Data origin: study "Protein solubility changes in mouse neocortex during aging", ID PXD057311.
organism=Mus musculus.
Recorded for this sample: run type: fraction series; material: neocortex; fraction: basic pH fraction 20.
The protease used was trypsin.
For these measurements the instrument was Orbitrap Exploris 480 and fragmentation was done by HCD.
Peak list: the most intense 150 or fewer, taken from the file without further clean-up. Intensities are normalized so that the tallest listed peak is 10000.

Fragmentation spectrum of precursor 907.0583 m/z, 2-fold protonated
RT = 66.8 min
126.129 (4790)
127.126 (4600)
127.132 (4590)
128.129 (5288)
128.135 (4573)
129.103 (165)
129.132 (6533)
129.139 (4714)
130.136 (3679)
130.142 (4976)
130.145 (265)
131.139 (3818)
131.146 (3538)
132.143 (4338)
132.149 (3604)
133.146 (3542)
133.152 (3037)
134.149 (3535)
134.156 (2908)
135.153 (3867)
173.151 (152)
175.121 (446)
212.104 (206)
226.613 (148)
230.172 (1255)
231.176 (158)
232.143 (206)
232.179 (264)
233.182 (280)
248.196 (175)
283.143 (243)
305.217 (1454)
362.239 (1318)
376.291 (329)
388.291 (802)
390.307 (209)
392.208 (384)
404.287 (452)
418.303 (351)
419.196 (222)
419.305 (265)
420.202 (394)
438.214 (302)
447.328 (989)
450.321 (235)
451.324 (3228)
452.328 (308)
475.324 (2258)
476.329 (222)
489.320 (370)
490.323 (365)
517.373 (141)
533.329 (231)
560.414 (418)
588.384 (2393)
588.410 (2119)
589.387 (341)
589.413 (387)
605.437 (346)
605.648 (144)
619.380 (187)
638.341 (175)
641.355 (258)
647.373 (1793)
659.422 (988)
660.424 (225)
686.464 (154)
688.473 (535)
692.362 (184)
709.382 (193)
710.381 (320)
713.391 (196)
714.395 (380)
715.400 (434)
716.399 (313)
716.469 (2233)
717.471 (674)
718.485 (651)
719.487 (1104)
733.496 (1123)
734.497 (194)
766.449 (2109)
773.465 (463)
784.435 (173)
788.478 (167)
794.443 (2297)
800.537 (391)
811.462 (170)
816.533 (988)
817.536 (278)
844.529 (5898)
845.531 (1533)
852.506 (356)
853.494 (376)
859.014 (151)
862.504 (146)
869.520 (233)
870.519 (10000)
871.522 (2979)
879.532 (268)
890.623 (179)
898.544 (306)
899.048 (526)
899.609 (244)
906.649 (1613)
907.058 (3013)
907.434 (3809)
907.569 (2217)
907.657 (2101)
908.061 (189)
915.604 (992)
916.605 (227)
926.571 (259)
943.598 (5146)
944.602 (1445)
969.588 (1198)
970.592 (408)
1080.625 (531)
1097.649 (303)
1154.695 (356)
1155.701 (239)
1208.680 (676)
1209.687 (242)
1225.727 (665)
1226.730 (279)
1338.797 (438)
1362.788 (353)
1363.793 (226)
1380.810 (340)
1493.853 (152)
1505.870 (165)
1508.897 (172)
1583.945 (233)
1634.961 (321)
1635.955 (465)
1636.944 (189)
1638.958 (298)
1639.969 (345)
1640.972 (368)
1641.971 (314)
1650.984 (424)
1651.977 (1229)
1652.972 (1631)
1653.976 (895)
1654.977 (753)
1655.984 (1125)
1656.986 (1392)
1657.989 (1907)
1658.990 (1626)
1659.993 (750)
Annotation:
870.519 → y5
129.132 → tag reporter
844.529 → b5
128.129 → tag reporter
943.598 → b6
130.142 → tag reporter
126.129 → tag reporter
129.139 → tag reporter
127.126 → tag reporter
127.132 → tag reporter
128.135 → tag reporter
132.143 → tag reporter
135.153 → tag reporter
131.139 → tag reporter
130.136 → tag reporter
132.149 → tag reporter
133.146 → tag reporter
131.146 → tag reporter
134.149 → tag reporter
451.324 → y1
133.152 → tag reporter
907.058 → precursor^2
871.522 → y5 isotope
134.156 → tag reporter
588.384 → y2
475.324 → b2
716.469 → b4
588.410 → b3
845.531 → b5 isotope
305.217 → cleaved tag
944.602 → b6 isotope
362.239 → b1
969.588 → y6
915.604 → a6
447.328 → a2
816.533 → a5
659.422 → y3
1208.680 → y8-NH3
717.471 → b4 isotope
1225.727 → b9
688.473 → a4
1080.625 → y7-NH3
899.048 → precursor-NH3^2 isotope
773.465 → y4
1338.797 → y9
560.414 → a3
970.592 → y6 isotope
420.202 → internal PNAH
589.413 → b3 isotope
853.494 → y5-NH3
1154.695 → b8
1362.788 → b10
589.387 → y2 isotope
452.328 → y1 isotope
898.544 → precursor-NH3^2
1097.649 → y7
1226.730 → b9 isotope
817.536 → a5 isotope
130.145 → tag reporter
926.571 → b6-NH3
283.143 → internal PNA
1209.687 → y8-NH3 isotope
1155.701 → b8 isotope
916.605 → a6 isotope
1363.793 → b10 isotope
660.424 → y3 isotope
476.329 → b2 isotope
212.104 → internal PN
Peptide call: [TMTpro]-GLLQQVPNAHK[TMTpro], confident, 99%
PTMs: a TMTpro tag on the N-terminus and a TMTpro tag on K11
Cleavages seen: 10 of 10
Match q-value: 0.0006
From protein: Kinesin-like protein KIF21A (Kif21a, Q9QXL2)
Precursor neutral mass: 1812.102 Da